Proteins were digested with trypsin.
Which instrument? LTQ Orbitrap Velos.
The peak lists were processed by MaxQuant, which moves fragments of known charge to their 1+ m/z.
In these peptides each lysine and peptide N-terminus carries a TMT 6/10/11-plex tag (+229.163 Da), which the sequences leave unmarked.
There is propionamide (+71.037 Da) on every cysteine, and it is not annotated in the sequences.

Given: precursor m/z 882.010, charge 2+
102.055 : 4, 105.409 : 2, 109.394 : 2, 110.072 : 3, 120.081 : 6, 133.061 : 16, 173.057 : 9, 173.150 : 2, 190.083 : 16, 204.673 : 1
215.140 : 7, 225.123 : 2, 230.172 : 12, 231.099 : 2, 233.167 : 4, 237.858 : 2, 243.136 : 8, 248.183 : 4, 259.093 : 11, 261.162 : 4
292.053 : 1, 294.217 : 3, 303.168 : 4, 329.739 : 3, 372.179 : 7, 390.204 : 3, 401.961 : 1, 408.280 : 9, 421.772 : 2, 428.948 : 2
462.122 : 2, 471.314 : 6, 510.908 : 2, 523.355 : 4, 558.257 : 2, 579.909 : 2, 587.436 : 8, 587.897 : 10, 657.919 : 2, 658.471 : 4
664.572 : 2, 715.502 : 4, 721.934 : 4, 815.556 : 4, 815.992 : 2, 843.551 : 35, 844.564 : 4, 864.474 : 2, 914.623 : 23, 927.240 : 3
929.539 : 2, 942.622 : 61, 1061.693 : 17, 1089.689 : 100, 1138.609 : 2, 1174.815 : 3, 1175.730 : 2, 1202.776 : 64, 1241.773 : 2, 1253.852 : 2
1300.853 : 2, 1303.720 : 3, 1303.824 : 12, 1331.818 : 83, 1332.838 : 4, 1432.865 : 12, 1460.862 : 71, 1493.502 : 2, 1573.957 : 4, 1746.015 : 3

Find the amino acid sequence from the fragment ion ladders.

The neutral mass is 1762.005 Da for the 2+ precursor at m/z 882.010.

y series read C-terminus first; origin at water plus a proton (19.018):
y1 133.061: +114.043 = N
y2 190.083: +57.022 = G
y3 303.168: +113.085 = L/I
MH+ exceeds the last y ion by 1459.84, corresponding to a stretch of undetermined residues

Take a proton (1.007) as the start and read the b series from the N-terminus:
b1 587.436: +586.429 = K(+229.16) with the terminal +229.16
b2 658.471: +71.035 = A
b4 843.551: +185.080 = a gap that could be A + N, or G + Q
b5 942.622: +99.071 = V
b6 1089.689: +147.067 = F
b7 1202.776: +113.087 = L/I
b8 1331.818: +129.042 = E
b9 1460.862: +129.044 = E
b10 1573.957: +113.095 = L/I
Remaining mass between the last b ion and MH+ - H2O: 171.05 = a gap that could be G + N

What the steps support is KA<gap 185.080>VFLEELGN; they leave the rest open. Each L may be isoleucine.

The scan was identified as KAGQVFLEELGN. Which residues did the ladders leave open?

GQ accounts for the 185.080 gap (calc. 185.080).
Total: 1762.003 Da calculated, 1762.005 Da from the precursor.

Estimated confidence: 0.99
Peak labels: 1089.689 (b6), 1331.818 (b8), 1460.862 (b9), 1202.776 (b7), 942.622 (b5), 843.551 (b4), 914.623 (a5), 1061.693 (a6), 133.061 (y1), 190.083 (y2), 1432.865 (a9), 230.172 (cleaved tag), 1303.824 (a8), 259.093 (internal EE), 173.057 (y2-NH3), 243.136 (internal LE), 587.436 (b1), 215.140 (internal LE-CO), 372.179 (internal LEE), 120.081 (F immonium), 261.162 (internal FL), 658.471 (b2), 233.167 (internal FL-CO), 1573.957 (b10), 721.934 (b9-H2O++), 102.055 (E immonium), 815.556 (a4), 303.168 (y3), 390.204 (internal FLE), 815.992 (b11++), 225.123 (internal LE-H2O), 231.099 (internal EE-CO)